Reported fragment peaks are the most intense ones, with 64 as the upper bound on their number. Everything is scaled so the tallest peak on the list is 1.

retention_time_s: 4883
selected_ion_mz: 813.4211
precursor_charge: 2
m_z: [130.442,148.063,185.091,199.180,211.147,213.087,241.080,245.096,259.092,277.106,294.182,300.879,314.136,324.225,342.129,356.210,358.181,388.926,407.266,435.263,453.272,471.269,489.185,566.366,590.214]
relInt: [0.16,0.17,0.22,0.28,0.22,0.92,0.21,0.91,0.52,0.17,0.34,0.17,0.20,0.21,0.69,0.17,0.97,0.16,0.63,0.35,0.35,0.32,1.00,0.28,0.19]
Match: EPIIIPM(+15.99)ILTPDEE
Conf.: 90%
Modifications: oxidation on M7; Elemental formula: C73H120N14O25S; Theoretical neutral mass: 1624.8270 Da; Bonds covered: 4 of 13; Neutral mass: 1624.828 Da; Order not fixed by the main ion series: E1-I4, P6-T10, P11-D12
Assignments: 277.106 is y2 | 489.185 is y4 | 453.272 is b4 | 566.366 is b5 | 259.092 is y2-18 | 435.263 is b4-18 | 314.136 is internal-TPD | 324.225 is internal-PII | 342.129 is internal-PDE | 358.181 is internal-IPM(+15.99)

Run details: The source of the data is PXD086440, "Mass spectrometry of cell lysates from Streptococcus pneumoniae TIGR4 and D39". Species listed for the study: Streptococcus pneumoniae TIGR4 and Streptococcus pneumoniae D39. Enzyme: trypsin. MS/MS acquired on Q Exactive HF.